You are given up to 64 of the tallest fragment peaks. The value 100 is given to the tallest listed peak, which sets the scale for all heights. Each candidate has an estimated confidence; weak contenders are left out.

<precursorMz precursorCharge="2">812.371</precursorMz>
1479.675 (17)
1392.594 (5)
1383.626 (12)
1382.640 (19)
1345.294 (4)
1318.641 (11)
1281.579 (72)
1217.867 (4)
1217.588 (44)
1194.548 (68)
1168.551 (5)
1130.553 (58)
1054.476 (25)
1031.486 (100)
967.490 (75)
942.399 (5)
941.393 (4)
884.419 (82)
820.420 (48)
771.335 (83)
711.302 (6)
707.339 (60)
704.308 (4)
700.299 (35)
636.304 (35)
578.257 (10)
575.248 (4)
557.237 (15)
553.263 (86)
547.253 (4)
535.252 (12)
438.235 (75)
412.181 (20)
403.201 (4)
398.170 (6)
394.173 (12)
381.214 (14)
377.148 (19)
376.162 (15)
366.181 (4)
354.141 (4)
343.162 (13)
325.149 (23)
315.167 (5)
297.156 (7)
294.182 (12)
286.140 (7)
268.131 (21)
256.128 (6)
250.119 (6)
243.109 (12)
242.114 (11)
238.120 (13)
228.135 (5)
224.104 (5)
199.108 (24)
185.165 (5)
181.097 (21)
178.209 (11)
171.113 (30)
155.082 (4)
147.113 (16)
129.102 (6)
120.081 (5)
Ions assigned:
| m/z | ion |
|---|---|
| 147.113 | y1 +K |
| 294.182 | y2 +F |
| 381.214 | y3 +S |
| 438.235 | y4 +G |
| 553.263 | y5 +N[+0.9840] |
| 700.299 | y6 +M[+15.9949] |
| 771.335 | y7 +A |
| 884.419 | y8 +L |
| 1031.486 | y9 +F |
| 1194.548 | y10 +Y |
| 1281.579 | y11 +S |
| 1382.640 | y12 +T |
| 1479.675 | y13 +P |
| 242.114 | b3 +SGP |
| 343.162 | b4 +T |
| 129.102 | y1-H2O |
| 535.252 | y5-H2O |
| 636.304 | y6-CH4SO |
| 707.339 | y7-CH4SO |
| 820.420 | y8-CH4SO |
| 967.490 | y9-CH4SO |
| 1130.553 | y10-CH4SO |
| 1217.588 | y11-CH4SO |
| 1318.641 | y12-CH4SO |
| 224.104 | b3-H2O |
| 325.149 | b4-H2O |
| 412.181 | b5-H2O |
| 575.248 | b6-H2O |
| 315.167 | a4 |
| 155.082 | int(GP) |
| 171.113 | int(PT-CO) |
| 181.097 | int(PT-H2O) |
| 199.108 | int(PT) |
| 238.120 | int(GPT-H2O) |
| 256.128 | int(GPT) |
| 268.131 | int(PTS-H2O) |
| 286.140 | int(PTS) |
| 398.170 | int(SYF) |
| 120.081 | imm F |
Match: SGPTSYFLAM[+15.9949]N[+0.9840]GSFK (high)
Mods: oxidation on M10 and deamidation on N11; Chemical formula: C73H106N16O24S; Calculated monoisotopic mass: 1622.7287 Da

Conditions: The study's record names Spodoptera frugiperda and Trichoplusia ni. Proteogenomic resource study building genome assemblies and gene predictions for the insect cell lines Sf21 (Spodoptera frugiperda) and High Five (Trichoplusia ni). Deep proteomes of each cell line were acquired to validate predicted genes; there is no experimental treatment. Sample conditions: strain: High Five; material: cells; extract: tryptic peptides, high pH reversed-phase prefractionated; method: MaxQuant Andromeda peak list, HCD FTMS. The peptides result from digestion with trypsin. Charge deconvolution was applied to those fragments whose charge was readable.